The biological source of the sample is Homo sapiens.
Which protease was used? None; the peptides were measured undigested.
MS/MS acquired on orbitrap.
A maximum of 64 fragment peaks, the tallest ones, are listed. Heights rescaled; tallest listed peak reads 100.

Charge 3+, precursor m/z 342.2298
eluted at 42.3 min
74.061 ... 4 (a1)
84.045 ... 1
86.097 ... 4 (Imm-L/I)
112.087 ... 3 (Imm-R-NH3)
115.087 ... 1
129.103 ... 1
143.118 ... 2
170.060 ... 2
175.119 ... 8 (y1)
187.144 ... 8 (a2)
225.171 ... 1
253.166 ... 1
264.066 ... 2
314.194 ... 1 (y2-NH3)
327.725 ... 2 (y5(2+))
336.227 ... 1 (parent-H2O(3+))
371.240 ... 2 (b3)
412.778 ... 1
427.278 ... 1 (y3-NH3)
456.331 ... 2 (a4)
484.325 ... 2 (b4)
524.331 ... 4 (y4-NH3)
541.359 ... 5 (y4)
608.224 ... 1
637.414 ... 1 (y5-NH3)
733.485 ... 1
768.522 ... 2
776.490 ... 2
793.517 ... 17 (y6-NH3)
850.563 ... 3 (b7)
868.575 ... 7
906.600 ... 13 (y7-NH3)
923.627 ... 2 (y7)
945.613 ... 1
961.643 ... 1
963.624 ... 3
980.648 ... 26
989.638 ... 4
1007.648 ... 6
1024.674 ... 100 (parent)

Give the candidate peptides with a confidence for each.
  TIRIPIRR (firm, 99%)

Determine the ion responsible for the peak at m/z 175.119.
m/z: 175.119 | Ion: y1 | Description: the last residue (R), charge 1+

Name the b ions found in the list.
b3, b4 and b7.

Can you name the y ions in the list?
y1, y4, y5 and y7.

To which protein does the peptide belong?
E3 ubiquitin-protein ligase RLIM (RLIM, Q9NVW2), residues 381 to 388.